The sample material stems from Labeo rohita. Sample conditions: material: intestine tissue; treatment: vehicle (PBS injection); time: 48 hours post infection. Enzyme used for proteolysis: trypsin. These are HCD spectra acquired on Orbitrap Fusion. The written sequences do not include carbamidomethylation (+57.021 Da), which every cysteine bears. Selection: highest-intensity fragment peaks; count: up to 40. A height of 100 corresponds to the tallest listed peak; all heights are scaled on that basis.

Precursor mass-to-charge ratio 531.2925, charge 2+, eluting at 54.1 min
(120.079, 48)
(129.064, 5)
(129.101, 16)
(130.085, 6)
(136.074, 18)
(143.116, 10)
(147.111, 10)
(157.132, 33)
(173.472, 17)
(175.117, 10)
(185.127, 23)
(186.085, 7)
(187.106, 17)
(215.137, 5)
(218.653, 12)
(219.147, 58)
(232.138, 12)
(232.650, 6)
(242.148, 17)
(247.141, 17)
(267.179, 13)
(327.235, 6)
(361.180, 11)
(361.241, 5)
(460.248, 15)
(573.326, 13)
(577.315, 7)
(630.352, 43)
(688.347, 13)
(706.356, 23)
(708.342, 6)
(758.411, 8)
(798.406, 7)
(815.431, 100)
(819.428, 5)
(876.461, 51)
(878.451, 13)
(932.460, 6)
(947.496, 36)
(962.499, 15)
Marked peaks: 175.117 = y1 +R, 232.138 = y2 +G, 361.180 = y3 +E, 460.248 = y4 +V, 573.326 = y5 +L, 630.352 = y6 +G, 758.411 = y7 +Q, 815.431 = y8 +G, 962.499 = y9 +F, 247.141 = b2 +VF, 798.406 = y8-NH3, 219.147 = a2, 186.085 = internal GQ, 120.079 = imm(F)
Peptide candidates: {"VFGQGLVEGR": "99%"}
Molecular formula: C47H76N14O14
Theoretical neutral mass: 1060.5665 Da
Mass error: +3.7 ppm
Bonds covered: 9 of 9
Source protein: Filamin-B (H4Q32_023159, A0ABQ8M7X5)
Location: 1952-1961
Organism: Labeo rohita